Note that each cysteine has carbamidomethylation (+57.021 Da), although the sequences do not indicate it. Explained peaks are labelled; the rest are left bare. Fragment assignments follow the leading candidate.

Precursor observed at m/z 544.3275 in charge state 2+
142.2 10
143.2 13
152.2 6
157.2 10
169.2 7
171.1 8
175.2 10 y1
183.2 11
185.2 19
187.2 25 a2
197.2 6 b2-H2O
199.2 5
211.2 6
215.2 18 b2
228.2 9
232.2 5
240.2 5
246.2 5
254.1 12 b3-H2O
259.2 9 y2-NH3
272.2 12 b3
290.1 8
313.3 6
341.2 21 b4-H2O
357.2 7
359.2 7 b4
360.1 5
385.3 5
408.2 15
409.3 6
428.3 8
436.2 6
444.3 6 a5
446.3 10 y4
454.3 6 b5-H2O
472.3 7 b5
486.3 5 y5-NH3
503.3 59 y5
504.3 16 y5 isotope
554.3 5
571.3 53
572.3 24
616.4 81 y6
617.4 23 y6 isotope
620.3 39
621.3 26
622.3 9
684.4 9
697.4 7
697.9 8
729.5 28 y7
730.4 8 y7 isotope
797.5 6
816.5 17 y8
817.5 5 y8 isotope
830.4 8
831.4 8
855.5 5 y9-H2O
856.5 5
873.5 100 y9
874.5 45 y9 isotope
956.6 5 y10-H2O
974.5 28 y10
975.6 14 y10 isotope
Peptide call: LTGSILGGITR
Conf.: near certain, 99%
Alternative assignments: none
PTMs: none
Chemical formula: C47H86N14O15
Monoisotopic mass: 1086.6397 Da
Mass error: +0.7 ppm
Backbone bonds with an ion: 8 of 10
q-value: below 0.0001
Observed mass: 1086.640 Da
Residues the ladder does not order: G8-T10

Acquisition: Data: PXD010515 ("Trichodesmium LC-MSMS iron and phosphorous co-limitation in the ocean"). Biological source: Trichodesmium erythraeum IMS101. The protein sample was treated with trypsin for digestion. Measurements were performed with Orbitrap Fusion as the instrument. MS2 resolution: low (0.5 m/z tolerance).